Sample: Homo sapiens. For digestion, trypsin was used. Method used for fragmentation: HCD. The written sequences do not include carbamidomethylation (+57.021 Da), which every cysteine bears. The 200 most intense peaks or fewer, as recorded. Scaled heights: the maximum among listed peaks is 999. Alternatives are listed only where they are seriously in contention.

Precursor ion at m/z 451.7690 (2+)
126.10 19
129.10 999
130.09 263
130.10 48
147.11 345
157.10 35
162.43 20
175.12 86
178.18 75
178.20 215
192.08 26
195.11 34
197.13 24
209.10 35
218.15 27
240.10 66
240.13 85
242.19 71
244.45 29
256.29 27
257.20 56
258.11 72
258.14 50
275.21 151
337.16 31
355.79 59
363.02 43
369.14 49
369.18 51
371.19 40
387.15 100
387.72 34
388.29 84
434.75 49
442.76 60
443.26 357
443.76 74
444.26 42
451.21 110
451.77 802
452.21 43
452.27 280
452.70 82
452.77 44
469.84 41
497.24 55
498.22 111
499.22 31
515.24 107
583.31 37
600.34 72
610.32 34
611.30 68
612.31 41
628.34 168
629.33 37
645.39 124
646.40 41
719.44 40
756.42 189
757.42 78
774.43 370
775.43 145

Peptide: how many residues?
The peptide has 7 residues.

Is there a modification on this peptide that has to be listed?
None to report.

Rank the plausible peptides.
KEQEIKK
Estimated confidence: 99%

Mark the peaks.
129.10: y1-H2O; 130.09: y1-NH3; 130.10: y1-H2O isotope; 147.11: y1; 240.10: internal EQ-H2O; 240.13: b2-H2O; 242.19: internal IK; 257.20: y2-H2O; 258.11: internal EQ; 258.14: b2; 275.21: y2; 369.18: b3-NH3; 371.19: internal QEI; 387.15: internal EQE; 387.72: y6++; 388.29: y3; 442.76: prec-H2O++; 443.26: prec-NH3++; 443.76: prec-NH3++ isotope; 444.26: prec-NH3++ 2nd isotope; 451.77: prec++; 452.27: prec++ isotope; 452.77: prec++ 2nd isotope; 497.24: b4-H2O; 498.22: b4-NH3; 515.24: b4; 610.32: b5-H2O; 611.30: b5-NH3; 612.31: b5-NH3 isotope; 645.39: y5; 756.42: b6; 774.43: y6; 775.43: y6 isotope

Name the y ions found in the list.
y1, y2, y3, y5 and y6.

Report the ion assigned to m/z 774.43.
The peak at m/z 774.43 is y6: the last 6 residues (EQEIKK), charge 1+.

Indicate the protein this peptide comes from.
FYN-binding protein 1 (FYB1, O15117), residues 496 to 502.